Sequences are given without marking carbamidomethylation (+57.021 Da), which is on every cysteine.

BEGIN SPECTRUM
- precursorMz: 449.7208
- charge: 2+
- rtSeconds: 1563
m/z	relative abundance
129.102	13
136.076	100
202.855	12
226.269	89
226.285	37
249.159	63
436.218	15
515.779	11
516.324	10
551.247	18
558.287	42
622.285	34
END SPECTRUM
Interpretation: YIADAM[Oxidation]AK
Conf.: 90%
Next best: -
Formula: C39H63N9O13S; Calculated monoisotopic mass: 897.4266 Da; Explained intensity: 64%; Bonds covered: 3 of 7; Protein match: Aminotransferase class I/classII large domain-containing protein (CHLRE_17g734200v5, A8IW39); Location: 86-93; Organism: Chlamydomonas reinhardtii; Order not shown by the fragments: Y1-I2, A5-K8
Ions assigned:
- 129.10: y_1-H2O
- 136.08: imm. Y
- 249.16: a_2
- 436.22: y_4
- 551.25: y_5
- 558.29: y_6-CH4SO
- 622.29: y_6

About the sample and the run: The study's record names Synechocystis sp. PCC 6803 and Chlamydomonas reinhardtii. Experimental condition: extract: co-immunoprecipitation eluate, in-gel trypsin digest. enzyme=trypsin. MS2 fragmentation method: HCD.